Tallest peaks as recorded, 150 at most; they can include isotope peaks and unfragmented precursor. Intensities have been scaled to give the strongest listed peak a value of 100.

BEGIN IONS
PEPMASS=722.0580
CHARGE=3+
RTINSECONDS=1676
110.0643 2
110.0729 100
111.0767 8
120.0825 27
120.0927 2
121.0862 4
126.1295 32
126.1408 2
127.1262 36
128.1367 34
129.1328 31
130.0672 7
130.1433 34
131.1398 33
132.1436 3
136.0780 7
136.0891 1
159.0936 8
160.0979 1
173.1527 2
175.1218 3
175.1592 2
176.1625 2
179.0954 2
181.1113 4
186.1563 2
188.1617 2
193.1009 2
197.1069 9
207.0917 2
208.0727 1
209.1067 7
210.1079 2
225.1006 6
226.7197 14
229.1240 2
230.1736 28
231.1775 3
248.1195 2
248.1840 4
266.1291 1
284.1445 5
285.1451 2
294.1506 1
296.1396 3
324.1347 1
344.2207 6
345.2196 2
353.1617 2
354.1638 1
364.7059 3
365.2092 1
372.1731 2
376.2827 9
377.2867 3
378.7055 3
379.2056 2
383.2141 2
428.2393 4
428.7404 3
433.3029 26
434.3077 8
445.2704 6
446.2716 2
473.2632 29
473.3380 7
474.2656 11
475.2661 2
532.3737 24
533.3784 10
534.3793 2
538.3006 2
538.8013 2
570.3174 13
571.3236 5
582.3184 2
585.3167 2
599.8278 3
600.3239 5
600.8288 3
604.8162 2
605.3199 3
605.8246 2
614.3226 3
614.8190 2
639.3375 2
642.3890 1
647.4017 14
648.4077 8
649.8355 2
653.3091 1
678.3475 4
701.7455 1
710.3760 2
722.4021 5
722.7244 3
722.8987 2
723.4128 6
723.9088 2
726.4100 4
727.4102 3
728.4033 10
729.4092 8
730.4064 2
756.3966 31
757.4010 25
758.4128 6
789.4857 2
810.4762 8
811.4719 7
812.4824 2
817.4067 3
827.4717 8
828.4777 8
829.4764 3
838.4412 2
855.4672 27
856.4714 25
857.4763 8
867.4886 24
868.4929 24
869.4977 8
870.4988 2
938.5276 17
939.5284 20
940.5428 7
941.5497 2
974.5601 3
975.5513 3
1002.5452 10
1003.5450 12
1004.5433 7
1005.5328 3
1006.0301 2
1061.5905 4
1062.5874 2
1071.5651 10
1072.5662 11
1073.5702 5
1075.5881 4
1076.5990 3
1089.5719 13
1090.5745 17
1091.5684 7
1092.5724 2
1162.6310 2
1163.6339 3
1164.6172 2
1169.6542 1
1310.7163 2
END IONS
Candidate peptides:
1. (tmt)-NEPWVFSHAGYDVGK(tmt): 99%
Mods: a TMT 6/10/11-plex tag on the N-terminus and a TMT 6/10/11-plex tag on K15; Formula: C95[13C]8H148N22[15N]2O27; Calculated mass: 2163.1155 Da; Intensity explained: 86%; Backbone bonds with an ion: 14 of 14; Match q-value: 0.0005; Observed mass: 2163.152 Da
Peak labels: 110.0729 is Imm-H, 127.1262 is tag reporter, 130.1433 is tag reporter, 128.1367 is tag reporter, 131.1398 is tag reporter, 126.1295 is tag reporter, 129.1328 is tag reporter, 756.3966 is b4+, 473.2632 is b2+, 230.1736 is tag ion, 120.0825 is Imm-F, 855.4672 is b5+, 433.3029 is y2+, 757.4010 is b4+ M+1, 856.4714 is b5+ M+1, 532.3737 is y3+, 867.4886 is y6+, 868.4929 is y6+ M+1, 939.5284 is y7+ M+1, 938.5276 is y7+, 1090.5745 is b7+ M+1, 647.4017 is y4+, 1089.5719 is b7+, 570.3174 is b3+, 1003.5450 is b6+ M+1, 1072.5662 is b7-H2O+ M+1, 474.2656 is b2+ M+1, 1071.5651 is b7-H2O+, 728.4033 is a4+, 1002.5452 is b6+, 533.3784 is y3+ M+1, 376.2827 is y1+, 197.1069 is internal SH-CO, 648.4077 is y4+ M+1, 827.4717 is a5+, 434.3077 is y2+ M+1, 869.4977 is y6+ M+2, 810.4762 is y5+, 159.0936 is Imm-W, 857.4763 is b5+ M+2, 729.4092 is a4+ M+1, 828.4777 is a5+ M+1, 111.0767 is Imm-H M+1, 209.1067 is internal HA, 940.5428 is y7+ M+2, 1004.5433 is b6+ M+2, 136.0780 is Imm-Y, 1091.5684 is b7+ M+2, 811.4719 is y5+ M+1, 225.1006 is internal SH, 344.2207 is b1+, 758.4128 is b4+ M+2, 445.2704 is a2+, 571.3236 is b3+ M+1, 1073.5702 is b7-H2O+ M+2, 284.1445 is internal PW, 181.1113 is internal HA-CO, 121.0862 is Imm-F M+1, 1075.5881 is y8+, 1061.5905 is a7+, 296.1396 is internal SHA, 1005.5328 is b6+ M+3, 1076.5990 is y8+ M+1, 231.1775 is tag ion M+1, 605.3199 is b8-H2O++ M+1, 1163.6339 is y9+ M+1, 377.2867 is y1+ M+1, 829.4764 is a5+ M+2, 132.1436 is tag reporter M+1, 372.1731 is internal FSH, 1162.6310 is y9+, 353.1617 is internal SHAG, 1092.5724 is b7+ M+3, 838.4412 is b5-NH3+, 207.0917 is internal SH-H2O, 538.3006 is y8++, 604.8162 is b8-H2O++, 446.2716 is a2+ M+1, 812.4824 is y5+ M+2, 730.4064 is a4+ M+2, 475.2661 is b2+ M+2, 1062.5874 is a7+ M+1, 534.3793 is y3+ M+2, 210.1079 is internal HA M+1, 345.2196 is b1+ M+1, 605.8246 is b8-H2O++ M+2, 538.8013 is y8++ M+1, 870.4988 is y6+ M+3, 383.2141 is internal PWV, 941.5497 is y7+ M+3, 266.1291 is internal HAG, 160.0979 is Imm-W M+1, 354.1638 is internal FSH-H2O

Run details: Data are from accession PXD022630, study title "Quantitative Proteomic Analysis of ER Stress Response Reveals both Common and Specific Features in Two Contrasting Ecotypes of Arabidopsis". The material is from Arabidopsis thaliana. Experimental condition: material: whole seedlings. The peptides come from proteins digested with trypsin. Precursors were fragmented using HCD; instrument: Q Exactive.